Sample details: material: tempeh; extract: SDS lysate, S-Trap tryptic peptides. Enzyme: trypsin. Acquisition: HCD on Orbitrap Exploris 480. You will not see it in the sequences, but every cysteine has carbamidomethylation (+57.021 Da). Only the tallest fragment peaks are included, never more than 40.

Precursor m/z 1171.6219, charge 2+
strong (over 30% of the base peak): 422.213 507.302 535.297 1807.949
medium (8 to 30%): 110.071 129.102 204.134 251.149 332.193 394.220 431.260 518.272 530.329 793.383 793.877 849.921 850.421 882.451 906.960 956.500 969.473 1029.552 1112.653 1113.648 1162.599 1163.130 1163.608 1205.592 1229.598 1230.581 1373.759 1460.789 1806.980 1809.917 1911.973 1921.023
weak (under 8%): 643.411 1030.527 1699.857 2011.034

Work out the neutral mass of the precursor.
2341.229 Da, i.e. (m/z − 1.00728) × 2.

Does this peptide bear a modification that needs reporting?
Yes, namely deamidation on Q13.

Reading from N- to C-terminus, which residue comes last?
Lysine, i.e. K.

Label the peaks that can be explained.
imm H 110.071, y1-H2O 129.102, y2 204.134, int LH 251.149, y3 332.193, a4 394.220, b4 422.213, y4 431.260, a5 507.302, b5-NH3 518.272, y5 530.329, b5 535.297, y6 643.411, b14^2 793.877, b15^2 850.421, b8 882.451, b16^2 906.960, b17^2 956.500, b9 969.473, y18^2 1029.552, y10 1113.648, precursor-H2O^2 1162.599, b11 1229.598, y12 1373.759, y13 1460.789, y16 1807.949, b17 1911.973, y17 1921.023, b18 2011.034

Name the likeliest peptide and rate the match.
1) NGLHLPSYSPYPQ(+0.98)MIIVVQGK (probable, 85%)

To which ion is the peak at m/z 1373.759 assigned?
Assignment for m/z 1373.759: y12, i.e. the last 12 residues (PYPQMIIVVQGK), charge 1+.

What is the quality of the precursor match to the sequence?
Calc. m/z 1171.6143, error +6.5 ppm.

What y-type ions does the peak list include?
y2, y3, y4, y5, y6, y10, y12, y13, y16, y17 and y18.

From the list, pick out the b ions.
b4, b5, b8, b9, b11, b14, b15, b16, b17 and b18.